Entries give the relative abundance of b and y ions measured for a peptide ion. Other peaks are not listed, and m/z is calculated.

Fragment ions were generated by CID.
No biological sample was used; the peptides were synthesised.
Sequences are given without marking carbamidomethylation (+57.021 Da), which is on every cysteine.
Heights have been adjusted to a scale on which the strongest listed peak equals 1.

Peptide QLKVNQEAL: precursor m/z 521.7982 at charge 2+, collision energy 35
m/z:203.139, intensity:0.130, id:y(2)
m/z:242.150, intensity:0.050, id:b(2)
m/z:332.182, intensity:0.060, id:y(3)
m/z:356.211, intensity:0.010, id:b(6)(2+)
m/z:370.245, intensity:0.030, id:b(3)
m/z:401.227, intensity:0.020, id:y(7)(2+)
m/z:420.732, intensity:0.220, id:b(7)(2+)
m/z:456.251, intensity:1.000, id:b(8)(2+)
m/z:460.240, intensity:0.050, id:y(4)
m/z:469.313, intensity:0.050, id:b(4)
m/z:574.283, intensity:0.070, id:y(5)
m/z:583.356, intensity:0.040, id:b(5)
m/z:673.352, intensity:0.050, id:y(6)
m/z:711.415, intensity:0.060, id:b(6)
m/z:801.446, intensity:0.120, id:y(7)
m/z:840.457, intensity:0.170, id:b(7)
m/z:911.495, intensity:0.050, id:b(8)

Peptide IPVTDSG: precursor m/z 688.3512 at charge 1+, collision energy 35
m/z:211.144, intensity:0.060, id:b(2)
m/z:310.213, intensity:0.280, id:b(3)
m/z:379.146, intensity:0.130, id:y(4)
m/z:411.260, intensity:0.210, id:b(4)
m/z:478.214, intensity:0.060, id:y(5)
m/z:526.287, intensity:0.950, id:b(5)
m/z:575.267, intensity:1.000, id:y(6)
m/z:613.319, intensity:0.260, id:b(6)

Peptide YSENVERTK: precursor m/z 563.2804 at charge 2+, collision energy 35
m/z:248.160, intensity:0.083, id:y(2)
m/z:251.103, intensity:0.208, id:b(2)
m/z:316.690, intensity:0.062, id:y(5)(2+)
m/z:373.711, intensity:0.125, id:y(6)(2+)
m/z:404.262, intensity:0.583, id:y(3)
m/z:438.233, intensity:0.521, id:y(7)(2+)
m/z:481.749, intensity:0.792, id:y(8)(2+)
m/z:494.188, intensity:0.146, id:b(4)
m/z:533.304, intensity:1.000, id:y(4)
m/z:593.257, intensity:0.104, id:b(5)
m/z:632.373, intensity:0.312, id:y(5)
m/z:722.299, intensity:0.062, id:b(6)
m/z:746.416, intensity:0.646, id:y(6)
m/z:875.458, intensity:0.375, id:y(7)
m/z:878.400, intensity:0.208, id:b(7)
m/z:962.490, intensity:0.125, id:y(8)
m/z:979.448, intensity:0.146, id:b(8)

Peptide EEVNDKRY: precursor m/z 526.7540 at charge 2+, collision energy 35
m/z:259.092, intensity:0.130, id:b(2)
m/z:338.182, intensity:0.160, id:y(2)
m/z:348.177, intensity:0.110, id:y(5)(2+)
m/z:358.161, intensity:0.050, id:b(3)
m/z:397.711, intensity:0.480, id:y(6)(2+)
m/z:436.217, intensity:0.400, id:b(7)(2+)
m/z:462.233, intensity:0.310, id:y(7)(2+)
m/z:466.277, intensity:1.000, id:y(3)
m/z:581.304, intensity:0.200, id:y(4)
m/z:587.231, intensity:0.180, id:b(5)
m/z:695.347, intensity:0.360, id:y(5)
m/z:715.326, intensity:0.010, id:b(6)
m/z:794.416, intensity:0.190, id:y(6)
m/z:871.427, intensity:0.020, id:b(7)

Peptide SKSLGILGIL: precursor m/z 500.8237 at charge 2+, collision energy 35
m/z:216.134, intensity:0.120, id:b(2)
m/z:245.186, intensity:0.080, id:y(2)
m/z:302.207, intensity:0.100, id:y(3)
m/z:303.166, intensity:0.030, id:b(3)
m/z:378.734, intensity:0.060, id:b(8)(2+)
m/z:415.292, intensity:0.720, id:y(4)
m/z:416.250, intensity:0.310, id:b(4)
m/z:435.276, intensity:0.640, id:b(9)(2+)
m/z:457.308, intensity:0.030, id:y(9)(2+)
m/z:473.272, intensity:0.080, id:b(5)
m/z:528.376, intensity:0.040, id:y(5)
m/z:585.397, intensity:0.210, id:y(6)
m/z:586.356, intensity:1.000, id:b(6)
m/z:698.481, intensity:0.030, id:y(7)
m/z:699.440, intensity:0.510, id:b(7)
m/z:756.461, intensity:0.380, id:b(8)
m/z:785.513, intensity:0.200, id:y(8)
m/z:869.545, intensity:0.710, id:b(9)

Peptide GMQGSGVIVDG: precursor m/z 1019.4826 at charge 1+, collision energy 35
m/z:403.219, intensity:0.030, id:y(4)
m/z:461.181, intensity:0.030, id:b(5)
m/z:518.203, intensity:0.010, id:b(6)
m/z:617.271, intensity:0.190, id:b(7)
m/z:646.341, intensity:0.030, id:y(7)
m/z:703.362, intensity:0.080, id:y(8)
m/z:730.355, intensity:0.450, id:b(8)
m/z:829.424, intensity:1.000, id:b(9)
m/z:831.421, intensity:0.160, id:y(9)
m/z:944.451, intensity:0.710, id:b(10)
m/z:962.461, intensity:0.060, id:y(10)

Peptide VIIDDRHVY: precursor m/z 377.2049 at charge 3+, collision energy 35
m/z:182.081, intensity:0.010, id:y(1)
m/z:213.160, intensity:0.100, id:b(2)
m/z:345.172, intensity:0.240, id:y(5)(2+)
m/z:425.233, intensity:0.010, id:b(7)(2+)
m/z:441.271, intensity:0.040, id:b(4)
m/z:459.227, intensity:1.000, id:y(7)(2+)
m/z:474.767, intensity:0.020, id:b(8)(2+)
m/z:515.769, intensity:0.150, id:y(8)(2+)

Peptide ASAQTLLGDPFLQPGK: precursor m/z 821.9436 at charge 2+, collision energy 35
m/z:301.187, intensity:0.463, id:y(3)
m/z:429.246, intensity:0.171, id:y(4)
m/z:536.295, intensity:0.049, id:y(10)(2+)
m/z:542.330, intensity:0.098, id:y(5)
m/z:572.304, intensity:0.171, id:b(6)
m/z:685.388, intensity:0.317, id:b(7)
m/z:689.398, intensity:0.024, id:y(6)
m/z:707.390, intensity:0.219, id:y(13)(2+)
m/z:742.409, intensity:0.195, id:b(8)
m/z:786.451, intensity:0.537, id:y(7)
m/z:857.436, intensity:0.293, id:b(9)
m/z:901.478, intensity:0.317, id:y(8)
m/z:954.489, intensity:0.317, id:b(10)
m/z:958.499, intensity:1.000, id:y(9)
m/z:1071.583, intensity:0.488, id:y(10)
m/z:1101.557, intensity:0.171, id:b(11)
m/z:1184.667, intensity:0.098, id:y(11)
m/z:1214.642, intensity:0.342, id:b(12)
m/z:1285.715, intensity:0.098, id:y(12)
m/z:1342.700, intensity:1.000, id:b(13)
m/z:1439.753, intensity:0.073, id:b(14)
m/z:1496.774, intensity:0.049, id:b(15)

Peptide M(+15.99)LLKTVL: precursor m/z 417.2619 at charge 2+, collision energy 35
m/z:132.102, intensity:0.230, id:y(1)
m/z:231.170, intensity:0.040, id:y(2)
m/z:261.127, intensity:0.230, id:b(2)
m/z:302.180, intensity:0.010, id:b(5)(2+)
m/z:332.218, intensity:0.040, id:y(3)
m/z:351.715, intensity:0.220, id:b(6)(2+)
m/z:374.211, intensity:0.180, id:b(3)
m/z:460.313, intensity:0.230, id:y(4)
m/z:502.306, intensity:0.050, id:b(4)
m/z:573.397, intensity:0.560, id:y(5)
m/z:603.353, intensity:0.110, id:b(5)
m/z:686.481, intensity:0.040, id:y(6)
m/z:702.422, intensity:1.000, id:b(6)

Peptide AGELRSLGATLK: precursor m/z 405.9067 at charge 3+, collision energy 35
m/z:129.066, intensity:0.100, id:b(2)
m/z:147.113, intensity:0.020, id:y(1)
m/z:245.155, intensity:0.010, id:y(5)(2+)
m/z:258.108, intensity:0.060, id:b(3)
m/z:260.197, intensity:0.010, id:y(2)
m/z:264.150, intensity:0.060, id:b(5)(2+)
m/z:301.697, intensity:0.020, id:y(6)(2+)
m/z:307.666, intensity:0.020, id:b(6)(2+)
m/z:345.213, intensity:0.020, id:y(7)(2+)
m/z:361.245, intensity:0.040, id:y(3)
m/z:364.208, intensity:0.310, id:b(7)(2+)
m/z:371.193, intensity:0.030, id:b(4)
m/z:392.719, intensity:0.020, id:b(8)(2+)
m/z:423.264, intensity:0.120, id:y(8)(2+)
m/z:428.238, intensity:0.020, id:b(9)(2+)
m/z:432.282, intensity:0.030, id:y(4)
m/z:479.806, intensity:0.580, id:y(9)(2+)
m/z:489.303, intensity:0.580, id:y(5)
m/z:527.294, intensity:0.060, id:b(5)
m/z:535.304, intensity:0.130, id:b(11)(2+)
m/z:544.327, intensity:1.000, id:y(10)(2+)
m/z:572.838, intensity:0.960, id:y(11)(2+)
m/z:602.387, intensity:0.020, id:y(6)
m/z:614.326, intensity:0.030, id:b(6)
m/z:689.419, intensity:0.040, id:y(7)
m/z:727.410, intensity:0.020, id:b(7)